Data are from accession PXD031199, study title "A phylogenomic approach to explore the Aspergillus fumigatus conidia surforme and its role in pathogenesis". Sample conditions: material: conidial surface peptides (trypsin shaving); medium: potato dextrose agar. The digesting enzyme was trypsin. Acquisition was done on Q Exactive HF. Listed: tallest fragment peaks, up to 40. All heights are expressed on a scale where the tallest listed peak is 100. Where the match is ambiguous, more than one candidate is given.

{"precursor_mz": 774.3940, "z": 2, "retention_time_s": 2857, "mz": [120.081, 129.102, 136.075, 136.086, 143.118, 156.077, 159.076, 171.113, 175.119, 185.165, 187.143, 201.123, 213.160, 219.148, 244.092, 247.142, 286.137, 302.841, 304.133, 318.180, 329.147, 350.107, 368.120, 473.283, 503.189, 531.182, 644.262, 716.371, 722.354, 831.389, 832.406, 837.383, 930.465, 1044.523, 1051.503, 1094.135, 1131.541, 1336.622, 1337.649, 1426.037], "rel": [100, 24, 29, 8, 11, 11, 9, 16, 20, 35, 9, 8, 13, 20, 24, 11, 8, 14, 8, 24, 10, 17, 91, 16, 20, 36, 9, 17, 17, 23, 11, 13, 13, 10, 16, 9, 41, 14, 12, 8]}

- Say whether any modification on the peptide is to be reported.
  Negative.

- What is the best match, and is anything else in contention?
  {"GLFVSNVDNEQAVR": "near certain"}

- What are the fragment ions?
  {"175.119": "y1 +R", "473.283": "y4 +QAV", "716.371": "y6 +NE", "831.389": "y7 +D", "930.465": "y8 +V", "1044.523": "y9 +N", "1131.541": "y10 +S", "171.113": "b2 +GL", "318.180": "b3 +F", "832.406": "b8", "143.118": "a2", "329.147": "internal-NVD", "120.081": "immonium F"}

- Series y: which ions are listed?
  y1, y4, y6, y7, y8, y9 and y10.

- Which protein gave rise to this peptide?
  Uncharacterized protein C16H5.12c (IFM46972_08334, A0A8H3S2K5, Aspergillus udagawae), residues 537 to 550; number of other genes with the same peptide: 7.

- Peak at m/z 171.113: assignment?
  The identity of the m/z 171.113 peak is b2: the first 2 residues (GL), charge 1+.

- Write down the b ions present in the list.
  b2, b3 and b8.